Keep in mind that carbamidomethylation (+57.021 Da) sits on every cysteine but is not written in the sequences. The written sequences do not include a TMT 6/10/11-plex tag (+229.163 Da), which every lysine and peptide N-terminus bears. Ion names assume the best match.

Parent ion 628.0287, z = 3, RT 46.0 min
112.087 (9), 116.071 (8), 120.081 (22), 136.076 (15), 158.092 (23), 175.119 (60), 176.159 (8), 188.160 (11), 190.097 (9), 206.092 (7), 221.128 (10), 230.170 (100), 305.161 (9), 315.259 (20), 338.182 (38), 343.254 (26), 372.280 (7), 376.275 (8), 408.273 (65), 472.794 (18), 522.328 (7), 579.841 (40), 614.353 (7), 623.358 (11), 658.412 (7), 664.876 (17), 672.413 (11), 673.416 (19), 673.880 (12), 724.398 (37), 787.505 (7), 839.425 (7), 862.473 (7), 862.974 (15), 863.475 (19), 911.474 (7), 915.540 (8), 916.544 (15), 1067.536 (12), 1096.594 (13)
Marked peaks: 175.119 y1 +R, 724.398 y6, 839.425 y7 +D, 1067.536 y9 +EV, 343.254 b1 +I, 408.273 b3^2+ +KN[Deamidated], 472.794 b4^2+ +E, 522.328 b5^2+ +V, 579.841 b6^2+ +D, 623.358 b7^2+ +S, 673.880 b8^2+ +T, 158.092 y1-NH3, 305.161 y2-NH3, 614.353 b7-H2O^2+, 664.876 b8-H2O^2+, 315.259 a1, 112.087 imm. R-NH3, 120.081 imm. F, 230.170 whole tag
Top candidate: IKN[Deamidated]EVDSTLTFR (0.99)
Modifications: deamidation on N3
Precursor error: +1.6 ppm
Share of listed intensity explained: 67%
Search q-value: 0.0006
Source protein: Succinate dehydrogenase [ubiquinone] iron-sulfur subunit, mitochondrial (Sdhb, Q9CQA3)
Species: Mus musculus
Neutral mass: 1881.064 Da

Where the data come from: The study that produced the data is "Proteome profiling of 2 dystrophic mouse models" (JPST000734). Organism(s): Mus musculus. Sample details: strain: C57BL/6 background; material: tibialis anterior muscle; health: mixed: healthy and Duchenne muscular dystrophy models; multiplexed genotypes: wild type, mdx, mdx52 (3 mice each); fraction: IEF fraction 51. The peptides result from digestion with trypsin. Fragmentation by HCD; spectra measured on Q Exactive.